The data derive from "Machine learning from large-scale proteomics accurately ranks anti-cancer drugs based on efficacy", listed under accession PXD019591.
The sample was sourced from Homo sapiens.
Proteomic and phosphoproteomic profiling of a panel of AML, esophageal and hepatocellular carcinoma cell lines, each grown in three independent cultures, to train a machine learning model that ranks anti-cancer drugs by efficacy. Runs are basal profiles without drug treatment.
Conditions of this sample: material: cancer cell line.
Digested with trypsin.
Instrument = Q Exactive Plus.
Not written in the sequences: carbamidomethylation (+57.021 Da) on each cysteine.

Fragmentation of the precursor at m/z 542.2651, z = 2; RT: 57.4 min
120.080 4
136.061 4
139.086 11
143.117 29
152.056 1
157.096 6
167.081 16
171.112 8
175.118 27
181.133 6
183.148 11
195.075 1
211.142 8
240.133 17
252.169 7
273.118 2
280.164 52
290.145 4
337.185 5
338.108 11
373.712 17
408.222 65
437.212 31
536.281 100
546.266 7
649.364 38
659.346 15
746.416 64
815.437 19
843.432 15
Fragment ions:
| m/z | ion |
|---|---|
| 175.118 | y1 +R |
| 290.145 | y2 +D |
| 437.212 | y3 +F |
| 536.281 | y4 +V |
| 649.364 | y5 +I |
| 746.416 | y6 +P |
| 373.712 | y6²⁺ |
| 171.112 | b2 +GI |
| 338.108 | b3 +S[Phospho] |
| 273.118 | y2-NH3 |
| 815.437 | y7-H3PO4 |
| 408.222 | y7-H3PO4²⁺ |
| 240.133 | b3-H3PO4 |
| 337.185 | b4-H3PO4 |
| 143.117 | a2 |
| 183.148 | PI-CO internal |
| 211.142 | PI internal |
| 120.080 | imm(F) |
Plausible peptides: {"GIS[Phospho]PIVFDR": 0.99}
Modifications: phosphorylation on S3
Chemical formula: C46H75N12O16P
Calculated monoisotopic mass: 1082.5162 Da
Mass error: -0.5 ppm
Explained intensity: 77%
Cleavages seen: 7 of 8
Observed mass: 1082.516 Da
Order not shown by the fragments: G1-I2